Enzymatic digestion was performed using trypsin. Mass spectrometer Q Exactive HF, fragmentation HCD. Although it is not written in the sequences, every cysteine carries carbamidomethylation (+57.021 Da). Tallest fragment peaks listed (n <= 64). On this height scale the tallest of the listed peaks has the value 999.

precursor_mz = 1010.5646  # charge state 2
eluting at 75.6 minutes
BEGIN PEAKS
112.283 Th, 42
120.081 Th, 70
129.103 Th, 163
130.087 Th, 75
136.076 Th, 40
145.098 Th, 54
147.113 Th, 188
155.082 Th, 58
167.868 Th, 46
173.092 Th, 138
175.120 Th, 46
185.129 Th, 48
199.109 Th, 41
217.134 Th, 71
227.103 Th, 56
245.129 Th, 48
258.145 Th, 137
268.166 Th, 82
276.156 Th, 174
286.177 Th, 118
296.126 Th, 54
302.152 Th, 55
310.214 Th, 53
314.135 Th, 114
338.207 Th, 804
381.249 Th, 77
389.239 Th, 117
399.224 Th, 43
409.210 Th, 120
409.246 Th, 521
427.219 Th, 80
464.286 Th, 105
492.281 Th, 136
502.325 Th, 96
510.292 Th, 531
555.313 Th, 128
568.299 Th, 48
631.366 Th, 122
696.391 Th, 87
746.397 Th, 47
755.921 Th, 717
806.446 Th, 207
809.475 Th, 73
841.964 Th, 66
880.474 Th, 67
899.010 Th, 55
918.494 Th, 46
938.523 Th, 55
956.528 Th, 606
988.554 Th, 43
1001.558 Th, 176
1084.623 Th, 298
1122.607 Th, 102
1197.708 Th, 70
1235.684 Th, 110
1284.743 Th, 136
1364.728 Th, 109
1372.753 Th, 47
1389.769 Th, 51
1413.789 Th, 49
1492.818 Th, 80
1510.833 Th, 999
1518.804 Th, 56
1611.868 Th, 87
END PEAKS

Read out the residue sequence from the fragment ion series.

The 2+ precursor at m/z 1010.5646 corresponds to a neutral mass of 2019.115 Da.

y series, read from the C-terminus, starting from water plus a proton (19.018):
y1 147.113: +128.095 = K
y2 276.156: +129.043 = E
y3 389.239: +113.083 = L/I
y4 502.325: +113.086 = L/I
y5 631.366: +129.041 = E
y6 746.397: +115.031 = D
y8 956.528: +210.131 = maybe L/I + P; order not shown
y9 1084.623: +128.095 = K
y10 1197.708: +113.085 = L/I
y11 1284.743: +87.035 = S
y12 1413.789: +129.046 = E
y13 1510.833: +97.044 = P
Intact peptide (MH+) less the final y ion: 509.29 = an unresolved gap

b series, N-terminal residue first, counted from a proton (1.007):
b(n) 338.207: +337.200 = an unresolved gap
b(n) 409.246: +71.039 = A
b(n) 510.292: +101.046 = T
b(n) 1389.769: +879.477 = an unresolved gap
b(n) 1518.804: +129.035 = E

Result: <337.200>ATPESLK<210.131>DELLEK, incomplete where a mass is shown. I and L are not distinguished.

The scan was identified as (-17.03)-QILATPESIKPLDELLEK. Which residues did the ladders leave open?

(-17.03)-QIL accounts for the 337.200 gap (calc. 337.200).
PL accounts for the 210.131 gap (calc. 210.137).
Its calculated mass is 2019.114 Da, and the precursor gives 2019.115.

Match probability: 0.99
Identified fragments:
147.113: y1 +K
276.156: y2 +E
389.239: y3 +L
502.325: y4 +L
631.366: y5 +E
746.397: y6 +D
956.528: y8 +PL
1084.623: y9 +K
1197.708: y10 +I
1284.743: y11 +S
1413.789: y12 +E
1510.833: y13 +P
755.921: y13++
806.446: y14++ +T
841.964: y15++ +A
338.207: b3 +(-17.03)-QIL
409.246: b4 +A
510.292: b5 +T
1389.769: b13
1518.804: b14 +E
129.103: y1-H2O
130.087: y1-NH3
258.145: y2-H2O
938.523: y8-H2O
1492.818: y13-H2O
492.281: b5-H2O
918.494: b9-H2O
310.214: a3
381.249: a4
1001.558: prec-H2O++
145.098: int(AT-CO)
155.082: int(AT-H2O)
173.092: int(AT)
185.129: int(LA)
199.109: int(TP)
227.103: int(PE)
268.166: int(LAT-H2O)
286.177: int(LAT)
296.126: int(PES-H2O)
314.135: int(PES)
427.219: int(PESI)
555.313: int(PESIK)
568.299: int(PLDEL)